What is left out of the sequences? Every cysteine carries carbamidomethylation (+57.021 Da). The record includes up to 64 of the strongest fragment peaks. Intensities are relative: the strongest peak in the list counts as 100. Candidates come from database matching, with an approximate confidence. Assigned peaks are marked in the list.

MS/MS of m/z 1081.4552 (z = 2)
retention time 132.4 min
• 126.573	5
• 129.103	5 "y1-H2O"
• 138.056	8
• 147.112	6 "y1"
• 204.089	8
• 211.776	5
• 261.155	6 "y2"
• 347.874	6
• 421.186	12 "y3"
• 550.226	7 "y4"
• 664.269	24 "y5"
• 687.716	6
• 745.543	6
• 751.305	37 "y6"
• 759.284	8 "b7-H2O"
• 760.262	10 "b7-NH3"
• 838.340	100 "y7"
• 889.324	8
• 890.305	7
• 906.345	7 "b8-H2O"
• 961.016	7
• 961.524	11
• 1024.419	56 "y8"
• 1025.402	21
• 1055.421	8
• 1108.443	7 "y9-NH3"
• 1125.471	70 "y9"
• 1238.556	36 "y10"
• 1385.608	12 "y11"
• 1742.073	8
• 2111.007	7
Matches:
1. EMSSNNNFLTWSSNECNK (99%)
Mods: only the fixed ones
From protein: Regenerating islet-derived protein 4 (REG4, Q9BYZ8)
Position in protein: 131-148
Species: Homo sapiens

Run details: Taxonomy: Homo sapiens. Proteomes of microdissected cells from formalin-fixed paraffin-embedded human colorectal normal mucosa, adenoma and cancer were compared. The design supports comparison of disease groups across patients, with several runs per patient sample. Sample details: material: colorectal tissue, microdissected cells (FFPE); clinical group: adenoma. These are HCD spectra.